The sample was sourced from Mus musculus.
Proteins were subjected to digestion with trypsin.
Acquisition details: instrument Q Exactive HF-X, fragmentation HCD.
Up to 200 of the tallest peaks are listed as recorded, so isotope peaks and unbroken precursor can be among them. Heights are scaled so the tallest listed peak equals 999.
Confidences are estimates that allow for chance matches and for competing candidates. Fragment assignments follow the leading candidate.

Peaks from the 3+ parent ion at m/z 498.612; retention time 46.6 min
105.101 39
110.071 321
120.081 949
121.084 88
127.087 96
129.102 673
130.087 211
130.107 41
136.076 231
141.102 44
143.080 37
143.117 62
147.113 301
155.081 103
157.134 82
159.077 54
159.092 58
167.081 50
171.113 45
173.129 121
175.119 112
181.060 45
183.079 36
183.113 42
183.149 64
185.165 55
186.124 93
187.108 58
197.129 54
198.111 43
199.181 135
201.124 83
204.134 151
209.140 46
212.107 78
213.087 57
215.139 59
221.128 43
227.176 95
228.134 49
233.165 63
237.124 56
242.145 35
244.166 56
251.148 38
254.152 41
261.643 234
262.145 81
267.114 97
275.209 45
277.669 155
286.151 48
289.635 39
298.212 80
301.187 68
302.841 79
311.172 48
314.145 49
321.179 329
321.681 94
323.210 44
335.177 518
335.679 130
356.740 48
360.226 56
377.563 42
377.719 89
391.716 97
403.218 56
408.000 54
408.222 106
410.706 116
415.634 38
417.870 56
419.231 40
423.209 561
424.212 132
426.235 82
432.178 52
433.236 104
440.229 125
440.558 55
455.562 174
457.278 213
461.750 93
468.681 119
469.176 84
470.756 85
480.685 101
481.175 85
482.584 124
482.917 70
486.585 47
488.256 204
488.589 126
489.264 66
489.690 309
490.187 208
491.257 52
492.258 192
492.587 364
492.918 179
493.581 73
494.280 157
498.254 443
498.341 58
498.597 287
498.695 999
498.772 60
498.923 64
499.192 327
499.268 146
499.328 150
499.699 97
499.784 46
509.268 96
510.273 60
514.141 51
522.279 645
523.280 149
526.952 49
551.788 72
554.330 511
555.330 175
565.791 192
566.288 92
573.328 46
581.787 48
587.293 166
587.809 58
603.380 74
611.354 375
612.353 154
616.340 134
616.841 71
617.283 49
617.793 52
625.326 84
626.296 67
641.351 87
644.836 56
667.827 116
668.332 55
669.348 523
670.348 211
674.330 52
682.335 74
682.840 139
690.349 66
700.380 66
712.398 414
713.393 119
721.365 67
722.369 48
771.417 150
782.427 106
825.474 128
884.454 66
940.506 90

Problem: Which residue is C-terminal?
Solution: K = lysine.

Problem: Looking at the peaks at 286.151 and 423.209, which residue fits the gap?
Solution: That is a gap of 137.058, so it matches histidine (H) (residue mass 137.059).

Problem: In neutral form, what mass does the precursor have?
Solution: By the relation M = (m/z − 1.00728) × 3, M is 1492.814 Da.

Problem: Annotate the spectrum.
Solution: Imm-H at 110.071 | Imm-F at 120.081 | Imm-F 13C at 121.084 | GP-CO internal at 127.087 | y1-H2O at 129.102 | y1-NH3 at 130.087 | y1-H2O 13C at 130.107 | y1 at 147.113 | GP internal at 155.081 | TG internal at 159.077 | y2-H2O at 186.124 | y2-NH3 at 187.108 | LT-H2O internal at 197.129 | y2 at 204.134 | b3 2+ at 212.107 | LT internal at 215.139 | PGV internal at 254.152 | b4 2+ at 261.643 | b4 2+ 13C at 262.145 | y6 2+ at 277.669 | b2 at 286.151 | PGVG internal at 311.172 | b5 2+ at 335.177 | b5 2+ 13C at 335.679 | y4 at 360.226 | b6 2+ at 391.716 | PPGVG internal at 408.222 | FLTG internal at 419.231 | b3 at 423.209 | b3 13C at 424.212 | b7-H2O 2+ at 433.236 | y5 at 457.278 | b8-H2O 2+ at 461.750 | b8 2+ at 470.756 | a4 at 494.280 | b4 at 522.279 | b4 13C at 523.280 | y6 at 554.330 | y6 13C at 555.330 | b11-NH3 2+ at 587.809 | y7 at 611.354 | y7 13C at 612.353 | a5 at 641.351 | b5 at 669.348 | b5 13C at 670.348 | y8 at 712.398 | b6 at 782.427 | y9 at 825.474 | b8 at 940.506

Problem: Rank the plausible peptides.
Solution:
1. (+42.01)-SRHVFLTGPPGVGK 99%

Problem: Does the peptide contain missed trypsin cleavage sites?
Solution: Total missed: 1 (after R2).

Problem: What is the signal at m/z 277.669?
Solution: Ion: y6 2+. m/z: 277.669. Corresponds to the last 6 residues (PPGVGK), charge 2+.